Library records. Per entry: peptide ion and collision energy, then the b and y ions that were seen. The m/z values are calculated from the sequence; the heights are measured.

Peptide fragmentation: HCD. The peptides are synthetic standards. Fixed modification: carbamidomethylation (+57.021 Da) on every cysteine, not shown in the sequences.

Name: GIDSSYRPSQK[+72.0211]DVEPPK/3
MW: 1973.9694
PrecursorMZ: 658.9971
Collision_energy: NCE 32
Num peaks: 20
147.113 50 y1
171.113 62 b2
244.166 21 y2
286.140 22 b3
341.218 100 y3
373.172 13 b4
460.204 10 b5
470.261 12 y4
546.259 7 b10++
569.329 7 y5
676.862 8 y11++
758.394 14 y12++
779.368 17 b7
801.910 15 y13++
845.426 27 y14++
884.472 4 y7
902.939 50 y15++
959.481 1 y16++
1091.512 5 b10
1196.616 5 y10

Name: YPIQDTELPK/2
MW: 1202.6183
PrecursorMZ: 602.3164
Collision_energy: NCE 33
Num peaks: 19
147.113 20 y1
244.166 100 y2
261.123 32 b2
357.250 17 y3
374.207 5 b3
415.716 1 y7++
472.258 4 y8++
486.292 3 y4
502.266 5 b4
520.785 71 y9++
587.340 17 y5
617.293 6 b5
702.367 31 y6
718.341 3 b6
830.425 78 y7
847.383 16 b7
943.509 58 y8
960.467 7 b8
1040.562 22 y9

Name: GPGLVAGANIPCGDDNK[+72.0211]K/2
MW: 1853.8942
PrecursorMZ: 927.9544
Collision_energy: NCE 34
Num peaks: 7
147.113 20 y1
155.081 5 b2
212.103 4 b3
325.187 13 b4
347.229 100 y2
424.255 8 b5
552.314 3 b7

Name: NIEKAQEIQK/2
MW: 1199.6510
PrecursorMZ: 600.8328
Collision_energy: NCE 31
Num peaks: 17
147.113 100 y1
228.134 7 b2
275.171 24 y2
323.182 2 y5++
357.177 16 b3
388.255 23 y3
485.272 3 b4
517.298 35 y4
527.780 2 b9++
543.811 2 y9++
645.357 53 y5
684.367 1 b6
813.410 5 b7
844.489 1 y7
926.494 1 b8
973.531 2 y8
1086.615 8 y9

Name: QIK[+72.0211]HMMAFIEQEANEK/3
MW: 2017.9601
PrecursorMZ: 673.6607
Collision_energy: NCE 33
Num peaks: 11
147.113 100 y1
242.150 17 b2
355.686 10 b5++
390.198 11 y3
461.235 19 y4
710.365 35 b5
718.337 19 y6
841.406 26 b6
847.379 41 y7
912.443 19 b7
960.463 28 y8

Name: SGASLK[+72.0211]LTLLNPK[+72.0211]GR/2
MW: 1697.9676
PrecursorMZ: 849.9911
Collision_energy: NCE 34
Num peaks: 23
145.061 6 b2
175.119 9 y1
216.098 10 b3
232.140 10 y2
303.130 11 b4
365.211 1 b7++
416.214 12 b5
432.257 2 y3
472.277 1 b9++
529.309 46 y4
616.330 8 b6
643.352 45 y5
729.414 4 b7
756.436 45 y6
830.462 3 b8
869.520 37 y7
943.546 1 b9
970.568 100 y8
1056.630 1 b10
1083.652 90 y9
1283.768 45 y10
1396.852 7 y11
1483.884 2 y12

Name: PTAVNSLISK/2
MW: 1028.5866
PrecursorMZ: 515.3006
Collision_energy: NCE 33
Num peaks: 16
147.113 22 y1
199.108 38 b2
234.145 58 y2
270.145 21 b3
347.229 24 y3
369.213 13 b4
460.313 8 y4
483.256 4 b5
547.345 14 y5
570.288 14 b6
661.388 37 y6
683.372 8 b7
760.456 35 y7
796.456 3 b8
831.493 100 y8
932.541 88 y9

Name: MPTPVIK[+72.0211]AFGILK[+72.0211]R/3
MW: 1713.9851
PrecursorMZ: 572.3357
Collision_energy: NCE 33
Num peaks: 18
175.119 19 y1
229.101 4 b2
301.205 4 y4++
330.148 12 b3
375.235 20 y2
403.250 3 y6++
420.238 15 b7++
488.319 56 y3
526.269 13 b5
601.403 25 y4
639.353 21 b6
658.425 100 y5
805.493 65 y6
839.470 17 b7
876.530 51 y7
910.507 19 b8
1076.646 5 y8
1114.597 4 b10

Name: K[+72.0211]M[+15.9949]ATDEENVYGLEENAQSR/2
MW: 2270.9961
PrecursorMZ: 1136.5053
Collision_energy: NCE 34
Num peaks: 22
175.119 31 y1
262.151 15 y2
348.159 32 b2
390.210 11 y3
419.196 20 b3
461.247 11 y4
575.290 28 y5
635.269 6 b10++
635.271 6 b5
704.332 25 y6
833.375 28 y7
946.459 15 y8
1003.480 79 y9
1007.399 6 b8
1166.544 100 y10
1265.612 19 y11
1379.655 29 y12
1508.698 19 y13
1637.740 10 y14
1752.767 10 y15
1853.815 7 y16
1924.852 10 y17

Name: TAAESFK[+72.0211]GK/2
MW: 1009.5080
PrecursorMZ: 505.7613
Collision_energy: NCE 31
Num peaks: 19
147.113 6 y1
173.092 100 b2
204.134 12 y2
244.129 20 b3
276.163 1 y4++
319.679 1 y5++
373.172 3 b4
384.200 2 y6++
404.198 1 b7++
404.250 19 y3
419.719 1 y7++
460.204 2 b5
551.319 10 y4
607.272 1 b6
638.351 44 y5
767.393 31 y6
838.430 84 y7
864.410 1 b8
909.468 8 y8

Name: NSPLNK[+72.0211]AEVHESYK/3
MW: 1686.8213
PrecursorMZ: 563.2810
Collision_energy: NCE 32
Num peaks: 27
147.113 55 y1
199.108 5 y3++
202.082 92 b2
299.135 6 b3
310.176 6 y2
332.158 24 y5++
381.693 7 y6++
397.208 55 y3
481.733 36 y8++
513.267 7 b9++
526.251 50 y4
581.791 39 y9++
581.796 39 b10++
638.812 100 y10++
663.310 58 y5
695.354 64 y11++
726.378 11 b6
743.880 75 y12++
762.378 22 y6
771.365 1 b13++
787.396 2 y13++
891.421 77 y7
962.458 63 y8
1162.574 20 y9
1162.585 20 b10
1276.617 24 y10
1389.701 1 y11

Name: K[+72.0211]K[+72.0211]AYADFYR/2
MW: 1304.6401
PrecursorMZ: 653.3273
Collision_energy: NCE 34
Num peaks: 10
175.119 24 y1
338.182 3 y2
401.239 16 b2
472.277 16 b3
485.251 22 y3
600.278 6 y4
671.315 16 y5
834.378 33 y6
905.415 100 y7
1105.531 28 y8